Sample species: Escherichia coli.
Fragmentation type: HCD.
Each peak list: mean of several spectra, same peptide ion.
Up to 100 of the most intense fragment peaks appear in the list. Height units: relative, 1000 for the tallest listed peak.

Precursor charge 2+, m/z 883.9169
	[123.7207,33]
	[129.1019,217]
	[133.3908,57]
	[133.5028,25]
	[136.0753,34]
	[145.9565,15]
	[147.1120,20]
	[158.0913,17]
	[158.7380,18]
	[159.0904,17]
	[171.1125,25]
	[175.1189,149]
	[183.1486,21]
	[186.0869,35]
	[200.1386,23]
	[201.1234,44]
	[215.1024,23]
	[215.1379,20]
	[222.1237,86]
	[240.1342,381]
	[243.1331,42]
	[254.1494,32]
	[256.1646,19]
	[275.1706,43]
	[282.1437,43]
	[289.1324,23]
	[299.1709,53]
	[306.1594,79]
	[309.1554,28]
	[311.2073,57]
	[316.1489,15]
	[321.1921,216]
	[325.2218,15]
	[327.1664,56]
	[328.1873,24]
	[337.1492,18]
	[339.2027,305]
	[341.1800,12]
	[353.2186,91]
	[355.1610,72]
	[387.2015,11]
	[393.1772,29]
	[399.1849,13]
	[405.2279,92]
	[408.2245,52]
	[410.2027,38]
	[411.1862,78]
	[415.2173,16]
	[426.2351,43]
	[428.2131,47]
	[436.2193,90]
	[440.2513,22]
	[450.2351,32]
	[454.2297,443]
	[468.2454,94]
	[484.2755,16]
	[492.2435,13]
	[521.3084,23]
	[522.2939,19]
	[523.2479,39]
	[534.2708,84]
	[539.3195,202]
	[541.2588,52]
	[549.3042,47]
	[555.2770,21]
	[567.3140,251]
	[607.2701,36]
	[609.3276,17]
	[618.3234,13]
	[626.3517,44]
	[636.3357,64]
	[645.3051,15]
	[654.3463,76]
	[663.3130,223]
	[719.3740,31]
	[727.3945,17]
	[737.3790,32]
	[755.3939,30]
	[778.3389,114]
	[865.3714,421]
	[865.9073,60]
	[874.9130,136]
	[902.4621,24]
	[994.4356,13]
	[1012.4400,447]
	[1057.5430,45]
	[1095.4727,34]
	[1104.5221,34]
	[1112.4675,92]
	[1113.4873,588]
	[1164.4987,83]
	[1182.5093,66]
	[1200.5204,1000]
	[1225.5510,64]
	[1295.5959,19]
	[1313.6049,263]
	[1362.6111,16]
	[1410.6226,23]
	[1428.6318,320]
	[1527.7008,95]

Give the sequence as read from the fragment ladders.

Neutral precursor mass: 1765.819 Da, from m/z 883.9169 at charge 2+.

y ions: C-terminus first, starting mass water plus a proton (19.018):
y1 175.1189: +156.1011 = R
y2 306.1594: +131.0405 = M
y3 405.2279: +99.0685 = V
y4 534.2708: +129.0429 = E
y5 663.3130: +129.0422 = E
y6 778.3389: +115.0259 = D
y7 865.3714: +87.0325 = S
y8 1012.4400: +147.0686 = F
y9 1113.4873: +101.0473 = T
y10 1200.5204: +87.0331 = S
y11 1313.6049: +113.0845 = L/I
y12 1428.6318: +115.0269 = D
y13 1527.7008: +99.0690 = V
End of the y ladder to MH+: 239.13 = an unresolved gap

Reading the b ions from the N-terminus, with a proton (1.007) as the start:
b? 240.1342: +239.1269 = an unresolved gap
b? 339.2027: +99.0685 = V
b? 454.2297: +115.0270 = D
b? 567.3140: +113.0843 = L/I
b? 654.3463: +87.0323 = S
b? 755.3939: +101.0476 = T
b? 902.4621: +147.0682 = F
b? 1104.5221: +202.0600 = maybe A + M, or C + V, or D + S; order not shown
b? 1362.6111: +258.0890 = a gap consistent with E + E
End of the b ladder to MH+ - H2O: 386.20 = an unresolved gap

These singly charged ions give only part of the sequence: (239.1269 Da)VDLSTFSDEEVMR. L stands for leucine or isoleucine, which have the same mass.

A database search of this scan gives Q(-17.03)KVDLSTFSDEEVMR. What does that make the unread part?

Gap 239.1269 -> Q(-17.03)K (239.127)
The whole peptide comes to 1765.819 Da, against 1765.819 measured.

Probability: 0.99
Peak assignments: 158.0913 is y(1)-NH3, 175.1189 is y(1), 201.1234 is internal LS, 215.1024 is internal VD, 222.1237 is b(2)-H2O, 240.1342 is b(2), 289.1324 is y(2)-NH3, 306.1594 is y(2), 311.2073 is a(3), 316.1489 is internal DLS, 321.1921 is b(3)-H2O, 328.1873 is internal VDL, 339.2027 is b(3), 405.2279 is y(3), 415.2173 is internal VDLS, 426.2351 is a(4), 436.2193 is b(4)-H2O, 454.2297 is b(4), 534.2708 is y(4), 539.3195 is a(5), 549.3042 is b(5)-H2O, 567.3140 is b(5), 626.3517 is a(6), 636.3357 is b(6)-H2O, 645.3051 is y(5)-H2O, 654.3463 is b(6), 663.3130 is y(5), 727.3945 is a(7), 737.3790 is b(7)-H2O, 755.3939 is b(7), 778.3389 is y(6), 865.3714 is y(7), 874.9130 is precursor-H2O 2+, 902.4621 is b(8), 994.4356 is y(8)-H2O, 1012.4400 is y(8), 1095.4727 is y(9)-H2O, 1104.5221 is b(10), 1113.4873 is y(9), 1182.5093 is y(10)-H2O, 1200.5204 is y(10), 1295.5959 is y(11)-H2O, 1313.6049 is y(11), 1362.6111 is b(12), 1410.6226 is y(12)-H2O, 1428.6318 is y(12), 1527.7008 is y(13)